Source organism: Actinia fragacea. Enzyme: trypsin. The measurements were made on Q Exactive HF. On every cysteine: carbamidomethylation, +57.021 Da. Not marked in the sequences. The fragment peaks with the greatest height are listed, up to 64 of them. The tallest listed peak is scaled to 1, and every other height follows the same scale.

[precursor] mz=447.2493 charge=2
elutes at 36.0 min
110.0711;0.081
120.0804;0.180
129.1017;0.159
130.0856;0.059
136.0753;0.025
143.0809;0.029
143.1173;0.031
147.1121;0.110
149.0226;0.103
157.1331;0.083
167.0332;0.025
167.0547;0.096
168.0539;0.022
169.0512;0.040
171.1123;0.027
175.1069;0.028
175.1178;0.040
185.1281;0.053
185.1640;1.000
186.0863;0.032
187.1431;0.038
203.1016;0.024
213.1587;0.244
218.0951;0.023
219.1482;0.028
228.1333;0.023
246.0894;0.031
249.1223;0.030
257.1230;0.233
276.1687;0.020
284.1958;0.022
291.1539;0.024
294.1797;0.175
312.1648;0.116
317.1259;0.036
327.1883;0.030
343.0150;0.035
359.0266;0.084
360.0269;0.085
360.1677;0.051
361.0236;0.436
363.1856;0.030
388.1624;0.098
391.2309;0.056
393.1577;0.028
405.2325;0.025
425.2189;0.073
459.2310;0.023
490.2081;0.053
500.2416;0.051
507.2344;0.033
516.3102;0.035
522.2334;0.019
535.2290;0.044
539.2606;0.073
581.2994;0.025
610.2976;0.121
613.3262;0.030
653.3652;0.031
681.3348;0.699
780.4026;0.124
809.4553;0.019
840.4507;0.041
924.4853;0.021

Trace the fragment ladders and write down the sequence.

The precursor appears at m/z 447.2493 with charge 2+; its neutral mass is 892.484 Da.

y ladder from the C-terminus, baseline water + proton = 19.018:
y1 147.1121: +128.0943 = K
y2 294.1797: +147.0676 = F
y3 425.2189: +131.0392 = M
y4 539.2606: +114.0417 = N
y5 610.2976: +71.0370 = A
y6 681.3348: +71.0372 = A
y7 780.4026: +99.0678 = V
End of the y ladder to MH+: 113.09 = L/I

Beginning at a proton (1.007), read the b ions from the N-terminus:
b2 213.1587: +212.1514 = possibly L/I + V
b3 284.1958: +71.0371 = A

We match the spectrum to LVAANMFK, calculated mass 892.484 Da. These steps cannot tell L from I.

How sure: confident, 99%
Annotation: Imm-F 120.0804, y1-18 129.1017, y1-17 130.0856, internal AA 143.0809, internal VA-28 143.1173, y1 147.1121, internal VA 171.1123, a2 185.1640, internal AN 186.0863, b2 213.1587, internal NM-28 218.0951, internal NM 246.0894, internal AAN 257.1230, y2-18 276.1687, b3 284.1958, y2 294.1797, internal ANM 317.1259, internal AANM 388.1624, internal NMF 393.1577, y3 425.2189, y4-17 522.2334, y4 539.2606, y5 610.2976, y6 681.3348, y7 780.4026